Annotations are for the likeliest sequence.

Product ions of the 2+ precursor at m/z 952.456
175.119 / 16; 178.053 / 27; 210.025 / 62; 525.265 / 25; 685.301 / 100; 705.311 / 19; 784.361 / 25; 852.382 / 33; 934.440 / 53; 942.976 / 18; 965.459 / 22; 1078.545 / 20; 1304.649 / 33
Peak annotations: 175.119 is y(1), 705.311 is y(6), 852.382 is y(7), 965.459 is y(8), 1078.545 is y(9), 1304.649 is y(11)
Match: LEQDNPELLFSQDEAR, probability 0.90
Monoisotopic mass: 1902.8959 Da | Explained intensity: 31% | Source protein: Uncharacterized protein (PA2728, Q9I0B4) | Protein positions: 316-331 | Taxon: Pseudomonas aeruginosa | Residues whose order the peaks leave open: L1-N5, P6-E7, S11-A15

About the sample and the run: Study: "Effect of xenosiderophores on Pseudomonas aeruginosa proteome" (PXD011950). Sample origin: Pseudomonas aeruginosa PAO1. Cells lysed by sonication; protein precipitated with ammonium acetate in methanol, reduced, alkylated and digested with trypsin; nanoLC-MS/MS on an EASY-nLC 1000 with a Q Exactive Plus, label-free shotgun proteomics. Recorded for this sample: strain: PAO1; material: cell lysate; medium: iron-starvation medium. The digest was prepared with trypsin.